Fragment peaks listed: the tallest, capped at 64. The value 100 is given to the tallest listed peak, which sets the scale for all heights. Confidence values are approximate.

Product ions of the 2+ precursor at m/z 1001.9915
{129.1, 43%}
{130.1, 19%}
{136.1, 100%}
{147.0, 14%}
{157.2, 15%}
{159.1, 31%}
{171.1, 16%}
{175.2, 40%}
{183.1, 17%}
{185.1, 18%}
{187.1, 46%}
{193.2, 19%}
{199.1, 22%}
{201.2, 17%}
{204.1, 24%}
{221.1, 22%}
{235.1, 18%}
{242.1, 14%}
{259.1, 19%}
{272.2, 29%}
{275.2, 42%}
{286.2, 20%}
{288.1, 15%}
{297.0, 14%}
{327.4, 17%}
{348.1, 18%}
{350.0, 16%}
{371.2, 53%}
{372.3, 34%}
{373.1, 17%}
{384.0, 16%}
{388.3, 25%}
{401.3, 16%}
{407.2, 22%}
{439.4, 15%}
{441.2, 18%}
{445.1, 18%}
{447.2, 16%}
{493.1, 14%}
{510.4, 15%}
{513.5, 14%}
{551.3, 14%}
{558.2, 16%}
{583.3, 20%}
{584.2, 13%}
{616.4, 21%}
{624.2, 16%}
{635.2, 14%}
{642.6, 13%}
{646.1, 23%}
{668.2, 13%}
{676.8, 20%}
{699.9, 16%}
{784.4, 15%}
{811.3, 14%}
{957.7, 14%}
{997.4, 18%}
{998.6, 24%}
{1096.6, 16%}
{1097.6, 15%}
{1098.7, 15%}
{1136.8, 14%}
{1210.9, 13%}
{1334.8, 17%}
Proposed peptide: YGYGEVADQIQDLYLAGK (almost certain, 99%)
Error: +0.0 ppm
Matched intensity: 28%
Bond coverage: 10 of 17
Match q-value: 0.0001
Precursor neutral mass: 2001.968 Da
Peak labels: y1 at 147.0, y2 at 204.1, y3 at 275.2, y4 at 388.3, y5 at 551.3, y12 at 1334.8, y12 2+ at 668.2, b2 at 221.1, b3 at 384.0, b4 at 441.2, b10 at 1096.6, y1-H2O at 129.1, y2-NH3 at 187.1, y4-NH3 at 371.2, a2 at 193.2

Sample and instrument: Sampled organism(s): Mycolicibacterium smegmatis. The sample: material: whole cells; medium: Middlebrook 7H9; time: mid-exponential phase (OD600 0.8); genotype: nagA deletion mutant. Digested with trypsin. Instrument used: Orbitrap Fusion. Fragment tolerance: 0.5 m/z.